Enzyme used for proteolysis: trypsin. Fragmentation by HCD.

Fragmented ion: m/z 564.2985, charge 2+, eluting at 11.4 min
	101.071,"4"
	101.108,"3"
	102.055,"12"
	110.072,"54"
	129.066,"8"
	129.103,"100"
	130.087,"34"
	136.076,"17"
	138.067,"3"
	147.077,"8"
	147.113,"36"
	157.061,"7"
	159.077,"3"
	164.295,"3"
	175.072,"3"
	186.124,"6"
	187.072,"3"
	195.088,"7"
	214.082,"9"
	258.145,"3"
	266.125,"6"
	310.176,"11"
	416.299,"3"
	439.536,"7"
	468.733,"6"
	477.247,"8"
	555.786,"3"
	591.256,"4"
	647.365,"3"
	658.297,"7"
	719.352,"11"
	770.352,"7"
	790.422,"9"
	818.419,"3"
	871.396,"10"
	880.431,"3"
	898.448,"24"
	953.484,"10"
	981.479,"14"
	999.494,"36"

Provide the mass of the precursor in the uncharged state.
Applying (m/z − 1.00728) × 2 yields 1126.582 Da.

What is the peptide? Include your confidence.
KTSMRDVYK
Chance of being right: 99%
Lower-ranked matches: none close

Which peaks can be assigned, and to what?
a1 = 101.108; y1-H2O = 129.103; y1-NH3 = 130.087; imm. Y = 136.076; y1 = 147.113; y2 = 310.176; parent-NH3^2 = 555.786; b6 = 719.352; a7 = 790.422; b7 = 818.419; y7-H2O = 880.431; y7 = 898.448; a8 = 953.484; b8 = 981.479; y8 = 999.494

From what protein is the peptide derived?
Rab GDP dissociation inhibitor beta (Gdi2, Q61598), residues 165 to 173.

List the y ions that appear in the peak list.
y1, y2, y7 and y8.

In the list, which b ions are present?
b6, b7 and b8.

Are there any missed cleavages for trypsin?
2 left uncut: after K1 and R5.